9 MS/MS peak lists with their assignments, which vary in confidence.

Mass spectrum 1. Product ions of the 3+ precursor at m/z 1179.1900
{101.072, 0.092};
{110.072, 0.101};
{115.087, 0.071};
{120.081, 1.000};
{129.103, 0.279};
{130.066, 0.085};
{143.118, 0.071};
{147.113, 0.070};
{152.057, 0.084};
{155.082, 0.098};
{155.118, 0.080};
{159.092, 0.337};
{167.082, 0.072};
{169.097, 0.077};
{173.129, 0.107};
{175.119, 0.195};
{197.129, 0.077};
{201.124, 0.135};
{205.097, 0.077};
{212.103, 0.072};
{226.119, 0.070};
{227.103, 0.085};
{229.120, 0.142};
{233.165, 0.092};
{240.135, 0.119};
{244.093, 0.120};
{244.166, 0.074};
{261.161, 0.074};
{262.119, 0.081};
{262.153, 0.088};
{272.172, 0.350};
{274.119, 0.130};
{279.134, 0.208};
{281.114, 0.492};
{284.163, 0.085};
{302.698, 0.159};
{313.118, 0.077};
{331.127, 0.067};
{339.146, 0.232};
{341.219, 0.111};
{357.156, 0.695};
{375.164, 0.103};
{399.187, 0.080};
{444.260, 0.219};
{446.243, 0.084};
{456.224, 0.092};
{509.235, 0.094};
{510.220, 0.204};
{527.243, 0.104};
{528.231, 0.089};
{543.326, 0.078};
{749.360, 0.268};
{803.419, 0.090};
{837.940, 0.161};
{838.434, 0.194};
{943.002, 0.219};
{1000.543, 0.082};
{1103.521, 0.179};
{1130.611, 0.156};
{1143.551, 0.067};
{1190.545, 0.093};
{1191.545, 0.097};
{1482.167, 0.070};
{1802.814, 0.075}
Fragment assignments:
  175.119 y1 +R
  262.153 y2 +S
  749.360 y6
  1103.521 y9 +PEQ
  1190.545 y10 +S
  274.119 b2 +WS
  375.164 b3 +T
  1802.814 y16-H3PO4
  1482.167 y28-H3PO4(2+)
  357.156 b3-H2O
  456.224 b4-H2O
  262.119 int(GFG)
  284.163 int(VSP)
  101.072 imm. Q
  120.081 imm. F
  159.092 imm. W
  1191.545 y10 M+1
ID: WSTVPGFGSSSTPSKQPSMES[+79.9663]VSPEQPNFESR selected as M+1
Probability correct: 55%
Runners-up: WSTVPGFGSSSTPSKQPS[+79.9663]MESVSPEQPNFESR selected as M+1 (confidence 10%); WSTVPGFGSSSTPSKQPSMESVS[+79.9663]PEQPNFESR selected as M+1 (confidence 10%)
Too few site-determining ions to place the modification firmly.

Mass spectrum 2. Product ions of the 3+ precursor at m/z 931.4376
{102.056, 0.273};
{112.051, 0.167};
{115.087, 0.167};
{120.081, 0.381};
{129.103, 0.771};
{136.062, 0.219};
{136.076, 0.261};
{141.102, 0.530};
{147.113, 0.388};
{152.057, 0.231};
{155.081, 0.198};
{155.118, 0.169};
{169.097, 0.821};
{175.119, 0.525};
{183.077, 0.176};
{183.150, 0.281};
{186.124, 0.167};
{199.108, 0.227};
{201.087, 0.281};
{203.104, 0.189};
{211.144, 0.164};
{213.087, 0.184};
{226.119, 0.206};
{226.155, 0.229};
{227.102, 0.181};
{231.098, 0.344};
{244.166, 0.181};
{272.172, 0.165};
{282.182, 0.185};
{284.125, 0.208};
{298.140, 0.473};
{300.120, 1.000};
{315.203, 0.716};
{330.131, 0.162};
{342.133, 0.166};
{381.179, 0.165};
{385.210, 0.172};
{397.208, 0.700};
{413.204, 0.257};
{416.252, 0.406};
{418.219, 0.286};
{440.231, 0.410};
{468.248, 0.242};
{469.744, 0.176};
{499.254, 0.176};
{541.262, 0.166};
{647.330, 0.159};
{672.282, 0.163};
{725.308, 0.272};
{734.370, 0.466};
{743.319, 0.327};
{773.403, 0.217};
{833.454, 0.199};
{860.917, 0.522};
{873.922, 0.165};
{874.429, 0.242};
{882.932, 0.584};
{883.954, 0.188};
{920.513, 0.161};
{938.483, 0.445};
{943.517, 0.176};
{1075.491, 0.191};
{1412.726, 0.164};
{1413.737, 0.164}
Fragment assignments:
  147.113 y1 +K
  315.203 y3 +PA
  416.252 y4 +T
  773.403 y7 +EEV
  943.517 y9 +AV
  1412.726 y14
  129.103 y1-H2O
  672.282 b7-H3PO4
  743.319 b8-H3PO4
  115.087 a2
  102.056 imm. E
  1413.737 y14 M+1
ID: AASTEET[+79.9663]APALDAAPAETAAVEEVTPAK selected as M+1
Probability correct: 35%
Runners-up: AAS[+79.9663]TEETAPALDAAPAETAAVEEVTPAK selected as M+1 (confidence 25%); AAST[+79.9663]EETAPALDAAPAETAAVEEVTPAK selected as M+1 (confidence 25%)
Too few site-determining ions to place the modification firmly.

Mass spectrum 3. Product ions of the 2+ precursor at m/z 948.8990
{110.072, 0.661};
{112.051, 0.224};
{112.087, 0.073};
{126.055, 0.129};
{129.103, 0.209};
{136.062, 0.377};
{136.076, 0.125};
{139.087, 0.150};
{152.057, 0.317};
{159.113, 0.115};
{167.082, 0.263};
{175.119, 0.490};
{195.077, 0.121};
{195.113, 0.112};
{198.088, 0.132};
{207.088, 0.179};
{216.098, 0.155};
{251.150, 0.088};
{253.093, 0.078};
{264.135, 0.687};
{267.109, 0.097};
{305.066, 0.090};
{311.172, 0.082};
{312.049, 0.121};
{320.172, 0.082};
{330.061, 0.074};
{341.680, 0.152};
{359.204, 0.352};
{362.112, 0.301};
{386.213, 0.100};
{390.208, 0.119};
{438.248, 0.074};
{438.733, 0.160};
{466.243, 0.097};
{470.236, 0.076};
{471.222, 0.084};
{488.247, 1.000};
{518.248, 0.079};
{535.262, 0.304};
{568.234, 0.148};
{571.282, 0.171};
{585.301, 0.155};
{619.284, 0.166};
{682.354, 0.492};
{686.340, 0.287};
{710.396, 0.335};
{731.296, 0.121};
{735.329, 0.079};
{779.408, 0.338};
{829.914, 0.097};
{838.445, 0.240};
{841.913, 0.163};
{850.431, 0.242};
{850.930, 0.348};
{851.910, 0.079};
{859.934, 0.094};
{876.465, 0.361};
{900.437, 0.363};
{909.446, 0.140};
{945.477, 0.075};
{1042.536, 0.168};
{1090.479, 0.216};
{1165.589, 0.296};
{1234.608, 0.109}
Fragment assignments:
  175.119 y1 +R
  488.247 y4 +PSE
  216.098 b2 +NT
  466.243 b4 +LH
  470.236 y4-H2O
  471.222 y4-NH3
  571.282 y5-H3PO4
  838.445 y8-H3PO4
  1165.589 y11-H3PO4
  735.329 y13-H3PO4(2+)
  198.088 b2-H2O
  311.172 b3-H2O
  535.262 b5-H3PO4
  438.248 a4
  110.072 imm. H
  112.087 imm. R-NH3
ID: NTLHS[+79.9663]PTEGPLT[+79.9663]PSER selected as M+1
Probability correct: 90%
Runners-up: none in contention
Modified residues: phosphorylation on S5 and phosphorylation on T12
Elemental formula: C73H120N22O33P2
Monoisotopic mass: 1894.7863 Da

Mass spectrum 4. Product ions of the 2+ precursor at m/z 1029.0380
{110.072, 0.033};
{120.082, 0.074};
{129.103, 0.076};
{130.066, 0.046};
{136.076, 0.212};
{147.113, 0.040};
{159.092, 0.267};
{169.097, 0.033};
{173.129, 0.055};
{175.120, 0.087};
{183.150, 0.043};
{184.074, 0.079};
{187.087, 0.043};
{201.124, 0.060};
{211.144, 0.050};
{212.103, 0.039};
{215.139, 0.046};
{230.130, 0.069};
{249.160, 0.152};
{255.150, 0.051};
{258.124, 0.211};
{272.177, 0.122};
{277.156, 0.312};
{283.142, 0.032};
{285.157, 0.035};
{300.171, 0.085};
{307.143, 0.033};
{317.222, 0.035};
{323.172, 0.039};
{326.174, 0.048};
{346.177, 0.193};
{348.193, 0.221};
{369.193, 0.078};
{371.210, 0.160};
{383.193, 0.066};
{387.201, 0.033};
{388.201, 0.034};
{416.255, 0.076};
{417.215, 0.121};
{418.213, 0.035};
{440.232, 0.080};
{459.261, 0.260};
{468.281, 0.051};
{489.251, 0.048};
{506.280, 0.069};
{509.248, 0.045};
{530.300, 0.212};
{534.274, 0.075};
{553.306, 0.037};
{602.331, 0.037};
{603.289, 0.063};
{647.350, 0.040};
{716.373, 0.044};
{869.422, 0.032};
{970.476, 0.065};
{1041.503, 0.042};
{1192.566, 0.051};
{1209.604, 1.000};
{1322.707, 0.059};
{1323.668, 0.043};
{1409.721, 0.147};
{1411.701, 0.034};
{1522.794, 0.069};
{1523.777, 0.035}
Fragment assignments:
  175.120 y1 +R
  509.248 y4 +GNY
  869.422 y7 +FNV
  970.476 y8 +T
  1041.503 y9 +A
  1209.604 y11 +PA
  1322.707 y12 +I
  1409.721 y13 +S
  1522.794 y14 +L
  277.156 b2 +YL
  348.193 b3 +A
  534.274 b4 +W
  647.350 b5 +L
  1192.566 y11-NH3
  716.373 b6-H2O
  249.160 a2
  506.280 a4
  169.097 int(PA)
  173.129 int(LS-CO)
  183.150 int(IP-CO)
  201.124 int(LS)
  211.144 int(IP)
  230.130 int(AW-CO)
  258.124 int(AW)
  272.177 int(WL-CO)
  300.171 int(WL)
  369.193 int(WLS-H2O)
  371.210 int(LAW)
  387.201 int(WLS)
  418.213 int(FNVG)
  120.082 imm. F
  136.076 imm. Y
  159.092 imm. W
ID: YLAWLSIPAATFNVGNYR selected as M+1
Probability correct: 99%
Runners-up: none in contention
Modified residues: none
Elemental formula: C98H142N24O25
Monoisotopic mass: 2055.0578 Da

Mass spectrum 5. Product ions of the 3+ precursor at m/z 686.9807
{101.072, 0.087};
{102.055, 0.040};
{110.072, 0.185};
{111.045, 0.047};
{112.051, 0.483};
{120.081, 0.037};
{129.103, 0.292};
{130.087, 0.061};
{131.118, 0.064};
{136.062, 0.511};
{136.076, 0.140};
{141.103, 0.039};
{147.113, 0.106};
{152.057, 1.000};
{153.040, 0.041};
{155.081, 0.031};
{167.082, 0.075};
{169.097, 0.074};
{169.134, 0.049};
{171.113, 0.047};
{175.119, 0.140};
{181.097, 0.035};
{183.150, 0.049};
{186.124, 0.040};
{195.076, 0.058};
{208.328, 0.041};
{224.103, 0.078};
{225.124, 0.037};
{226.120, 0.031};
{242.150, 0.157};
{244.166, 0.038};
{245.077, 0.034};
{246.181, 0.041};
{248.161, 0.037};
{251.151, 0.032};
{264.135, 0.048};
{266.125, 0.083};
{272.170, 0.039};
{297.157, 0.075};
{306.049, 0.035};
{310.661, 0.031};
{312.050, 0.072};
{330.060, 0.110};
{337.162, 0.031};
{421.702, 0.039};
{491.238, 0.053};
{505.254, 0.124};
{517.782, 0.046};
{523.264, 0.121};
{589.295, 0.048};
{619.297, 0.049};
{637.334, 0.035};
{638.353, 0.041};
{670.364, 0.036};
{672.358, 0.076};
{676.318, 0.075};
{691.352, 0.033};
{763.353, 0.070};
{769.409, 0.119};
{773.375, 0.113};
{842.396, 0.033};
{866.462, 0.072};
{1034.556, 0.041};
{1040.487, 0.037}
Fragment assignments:
  175.119 y1 +R
  491.238 y4 +AMN
  619.297 y5 +Q
  676.318 y6 +G
  773.375 y7 +P
  266.125 b2 +HQ
  337.162 b3 +A
  523.264 b5 +SV
  310.661 b6(2+) +P
  691.352 b7 +A
  842.396 y8-H3PO4
  421.702 y8-H3PO4(2+)
  1040.487 y10-H3PO4
  505.254 b5-H2O
  101.072 imm. Q
  110.072 imm. H
ID: HQASVPAQTPTS[+79.9663]PGQAMNR selected as M+1
Probability correct: 85%
Runners-up: HQASVPAQT[+79.9663]PTSPGQAMNR selected as M+1 (confidence 15%)
Too few site-determining ions to place the modification firmly.
Modified residues: phosphorylation on S12
Elemental formula: C81H133N28O31PS
Monoisotopic mass: 2056.9150 Da

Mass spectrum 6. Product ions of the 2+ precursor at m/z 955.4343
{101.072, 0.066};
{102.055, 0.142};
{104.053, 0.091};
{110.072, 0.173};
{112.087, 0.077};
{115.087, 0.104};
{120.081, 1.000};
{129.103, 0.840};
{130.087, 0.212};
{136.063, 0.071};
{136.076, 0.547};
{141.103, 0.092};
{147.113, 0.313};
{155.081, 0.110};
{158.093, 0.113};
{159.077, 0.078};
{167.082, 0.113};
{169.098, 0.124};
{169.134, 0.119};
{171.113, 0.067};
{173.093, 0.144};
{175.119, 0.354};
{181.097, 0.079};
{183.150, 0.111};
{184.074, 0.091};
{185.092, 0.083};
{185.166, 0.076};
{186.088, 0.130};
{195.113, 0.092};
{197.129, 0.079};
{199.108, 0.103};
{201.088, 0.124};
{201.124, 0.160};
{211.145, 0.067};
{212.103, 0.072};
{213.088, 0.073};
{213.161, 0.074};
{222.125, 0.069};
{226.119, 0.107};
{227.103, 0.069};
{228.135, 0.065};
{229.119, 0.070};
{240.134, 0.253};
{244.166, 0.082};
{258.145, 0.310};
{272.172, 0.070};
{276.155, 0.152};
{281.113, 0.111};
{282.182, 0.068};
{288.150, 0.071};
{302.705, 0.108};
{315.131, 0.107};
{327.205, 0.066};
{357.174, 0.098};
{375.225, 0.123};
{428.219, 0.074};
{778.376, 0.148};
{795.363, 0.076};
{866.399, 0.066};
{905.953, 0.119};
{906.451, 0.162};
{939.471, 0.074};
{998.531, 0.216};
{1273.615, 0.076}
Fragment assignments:
  147.113 y1 +K
  276.155 y2 +E
  375.225 y3 +V
  288.150 b2 +RM
  795.363 b6
  866.399 b7 +A
  129.103 y1-H2O
  130.087 y1-NH3
  258.145 y2-H2O
  357.174 b3-H3PO4
  1273.615 b12-H3PO4
  905.953 parent-H3PO4(2+)
  102.055 imm. E
  104.053 imm. M
  112.087 imm. R-NH3
  136.076 imm. Y
  906.451 parent-H3PO4(2+) M+1
ID: RMS[+79.9663]NLLATESMGYVEK selected as M+1
Probability correct: 98%
Runners-up: none in contention
Modified residues: phosphorylation on S3
Elemental formula: C77H130N21O29PS2
Monoisotopic mass: 1907.8522 Da

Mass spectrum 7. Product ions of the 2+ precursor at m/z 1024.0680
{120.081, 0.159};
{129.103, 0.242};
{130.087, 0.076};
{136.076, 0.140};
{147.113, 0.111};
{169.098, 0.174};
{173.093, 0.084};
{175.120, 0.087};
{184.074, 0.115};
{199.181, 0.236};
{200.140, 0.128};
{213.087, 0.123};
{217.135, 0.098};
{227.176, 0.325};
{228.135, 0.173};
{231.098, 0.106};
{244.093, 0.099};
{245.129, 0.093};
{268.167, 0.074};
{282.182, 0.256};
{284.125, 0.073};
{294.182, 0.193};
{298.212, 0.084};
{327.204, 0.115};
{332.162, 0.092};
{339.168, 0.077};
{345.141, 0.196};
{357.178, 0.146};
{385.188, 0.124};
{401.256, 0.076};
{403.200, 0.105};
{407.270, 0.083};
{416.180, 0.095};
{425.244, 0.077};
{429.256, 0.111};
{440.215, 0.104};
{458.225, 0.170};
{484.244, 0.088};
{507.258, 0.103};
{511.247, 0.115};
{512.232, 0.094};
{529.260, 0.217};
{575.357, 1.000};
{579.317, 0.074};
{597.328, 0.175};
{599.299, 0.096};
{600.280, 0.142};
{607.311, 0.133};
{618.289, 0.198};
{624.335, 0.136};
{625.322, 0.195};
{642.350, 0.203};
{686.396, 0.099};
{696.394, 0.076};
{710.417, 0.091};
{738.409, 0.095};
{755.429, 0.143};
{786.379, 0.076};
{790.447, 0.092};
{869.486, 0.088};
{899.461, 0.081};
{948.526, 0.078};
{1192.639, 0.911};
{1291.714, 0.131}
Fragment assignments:
  147.113 y1 +K
  294.182 y2 +F
  407.270 y3 +L
  575.357 y5 +PA
  790.447 y7 +SQ
  948.526 y9 +SA
  1192.639 y11 +PF
  1291.714 y12 +V
  227.176 b2 +LL
  298.212 b3 +A
  642.350 b6 +TEN
  755.429 b7 +L
  129.103 y1-H2O
  130.087 y1-NH3
  686.396 y6-NH3
  624.335 b6-H2O
  625.322 b6-NH3
  738.409 b7-NH3
  199.181 a2
  169.098 int(PA)
  173.093 int(AT)
  200.140 int(NL-CO)
  213.087 int(TE-H2O)
  217.135 int(PF-CO)
  228.135 int(NL)
  231.098 int(TE)
  244.093 int(EN)
  245.129 int(PF)
  282.182 int(PAL)
  327.204 int(NLV)
  332.162 int(PFS)
  339.168 int(ENL-H2O)
  345.141 int(TEN)
  357.178 int(ENL)
  403.200 int(PFSA)
  416.180 int(ATEN)
  458.225 int(TENL)
  618.289 int(PFSASQ)
  120.081 imm. F
ID: LLATENLVPFSASQPALFK selected as M+1
Probability correct: 99%
Runners-up: none in contention
Modified residues: none
Elemental formula: C96H152N22O27
Monoisotopic mass: 2045.1197 Da

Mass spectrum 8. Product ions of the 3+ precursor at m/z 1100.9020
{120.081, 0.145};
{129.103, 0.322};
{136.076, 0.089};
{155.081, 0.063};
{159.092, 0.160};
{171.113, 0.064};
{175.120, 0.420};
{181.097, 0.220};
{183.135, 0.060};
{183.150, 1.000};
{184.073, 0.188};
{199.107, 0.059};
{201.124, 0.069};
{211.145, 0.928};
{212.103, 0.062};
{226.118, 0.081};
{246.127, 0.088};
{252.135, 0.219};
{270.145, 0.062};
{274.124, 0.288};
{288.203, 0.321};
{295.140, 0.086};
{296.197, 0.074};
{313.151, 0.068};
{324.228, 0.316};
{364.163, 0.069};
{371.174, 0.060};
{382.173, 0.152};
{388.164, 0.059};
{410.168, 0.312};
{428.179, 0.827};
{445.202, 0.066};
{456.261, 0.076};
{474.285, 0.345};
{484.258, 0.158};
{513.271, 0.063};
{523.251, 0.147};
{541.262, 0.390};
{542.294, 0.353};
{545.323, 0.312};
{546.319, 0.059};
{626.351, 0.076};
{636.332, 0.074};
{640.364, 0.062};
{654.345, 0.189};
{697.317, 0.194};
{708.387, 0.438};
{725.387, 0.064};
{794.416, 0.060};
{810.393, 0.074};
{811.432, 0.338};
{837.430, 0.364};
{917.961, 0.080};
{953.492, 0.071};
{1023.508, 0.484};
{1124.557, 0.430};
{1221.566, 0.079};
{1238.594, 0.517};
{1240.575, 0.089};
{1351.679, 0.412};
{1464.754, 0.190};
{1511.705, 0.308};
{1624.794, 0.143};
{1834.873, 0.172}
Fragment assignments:
  175.120 y1 +R
  288.203 y2 +L
  474.285 y3 +W
  545.323 y4 +A
  708.387 y5 +Y
  837.430 y6 +E
  1023.508 y7 +W
  1124.557 y8 +T
  1511.705 y11 +C[+57.0215]LN
  1624.794 y12 +L
  917.961 y14(2+) +PI
  542.294 b5
  811.432 b8 +PTA
  1238.594 b13
  1351.679 b14 +L
  1464.754 b15 +I
  794.416 b8-NH3
  1221.566 b13-NH3
  155.081 int(PG)
  171.113 int(PT-CO)
  181.097 int(PT-H2O)
  183.150 int(IP-CO)
  199.107 int(PT)
  211.145 int(IP)
  212.103 int(PGG)
  226.118 int(APG)
  246.127 int(LC[+57.0215]-CO)
  252.135 int(PTA-H2O)
  270.145 int(PTA)
  274.124 int(LC[+57.0215])
  313.151 int(PGGT)
  324.228 int(LIP)
  388.164 int(C[+57.0215]LN)
  428.179 int(PGGTD)
  484.258 int(PILC[+57.0215])
  541.262 int(PGGTDL)
  136.076 imm. Y
  159.092 imm. W
ID: GNKLEPTAPGGTDLIPILC[+57.0215]LNTWEYAWLR selected as M+2
Probability correct: 99%
Runners-up: none in contention
Modified residues: carbamidomethylation on C19
Elemental formula: C151H232N38O43S
Monoisotopic mass: 3297.6856 Da

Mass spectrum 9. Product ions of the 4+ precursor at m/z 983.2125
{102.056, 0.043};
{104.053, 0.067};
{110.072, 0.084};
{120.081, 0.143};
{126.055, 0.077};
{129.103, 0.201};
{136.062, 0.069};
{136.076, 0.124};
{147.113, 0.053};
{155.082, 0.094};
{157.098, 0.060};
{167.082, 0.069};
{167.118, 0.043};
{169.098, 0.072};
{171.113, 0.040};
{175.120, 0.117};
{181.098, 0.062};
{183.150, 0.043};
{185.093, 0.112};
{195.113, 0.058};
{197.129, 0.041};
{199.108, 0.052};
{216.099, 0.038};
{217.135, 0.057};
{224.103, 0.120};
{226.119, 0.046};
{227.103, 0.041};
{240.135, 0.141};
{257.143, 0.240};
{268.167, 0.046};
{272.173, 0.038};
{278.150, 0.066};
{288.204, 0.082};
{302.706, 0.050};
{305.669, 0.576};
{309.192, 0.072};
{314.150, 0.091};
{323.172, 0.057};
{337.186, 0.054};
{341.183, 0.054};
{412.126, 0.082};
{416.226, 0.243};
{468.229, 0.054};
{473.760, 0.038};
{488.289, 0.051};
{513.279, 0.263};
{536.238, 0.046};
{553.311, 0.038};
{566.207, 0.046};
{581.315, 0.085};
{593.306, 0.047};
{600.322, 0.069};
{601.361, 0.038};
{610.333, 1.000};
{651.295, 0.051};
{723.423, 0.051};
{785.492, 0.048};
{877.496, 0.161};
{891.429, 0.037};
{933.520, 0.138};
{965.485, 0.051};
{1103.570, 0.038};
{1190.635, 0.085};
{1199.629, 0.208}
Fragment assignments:
  175.120 y1 +R
  416.226 y4 +PSG
  513.279 y5 +P
  257.143 y5(2+)
  610.333 y6 +P
  305.669 y6(2+)
  723.423 y7 +L
  877.496 y9 +PG
  593.306 y6-NH3
  473.760 y10-H3PO4(2+)
  1190.635 y12-H3PO4
  240.135 b2-H2O
  341.183 b3-H3PO4
  102.056 a1
  155.082 int(PG)
  157.098 int(PS-CO)
  167.082 int(PS-H2O)
  167.118 int(PP-CO)
  171.113 int(AV)
  181.098 int(TP-H2O)
  185.093 int(PS)
  195.113 int(PP)
  199.108 int(TP)
  227.103 int(PE)
  268.167 int(PGL)
  412.126 int(PFS[+79.9663])
  536.238 int(PPPED)
  566.207 int(PFS[+79.9663]PG)
  110.072 imm. H
  120.081 imm. F
  136.076 imm. Y
ID: EKT[+79.9663]PPPEDAAVNPLHQTLAYDATTPFS[+79.9663]PGLPPPSGR selected as M+1
Probability correct: 60%
Runners-up: EKTPPPEDAAVNPLHQTLAYDATT[+79.9663]PFS[+79.9663]PGLPPPSGR selected as M+1 (confidence 15%)
Too few site-determining ions to place the modification firmly.

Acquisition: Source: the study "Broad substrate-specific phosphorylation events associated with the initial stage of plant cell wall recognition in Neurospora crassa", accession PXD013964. Origin (species): Neurospora crassa. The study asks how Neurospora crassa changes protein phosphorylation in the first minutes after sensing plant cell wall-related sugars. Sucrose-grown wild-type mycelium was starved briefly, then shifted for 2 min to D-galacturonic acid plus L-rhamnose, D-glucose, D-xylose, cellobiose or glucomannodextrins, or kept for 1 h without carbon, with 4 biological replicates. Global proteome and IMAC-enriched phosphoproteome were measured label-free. Digestion was done with trypsin. Acquired on Q Exactive.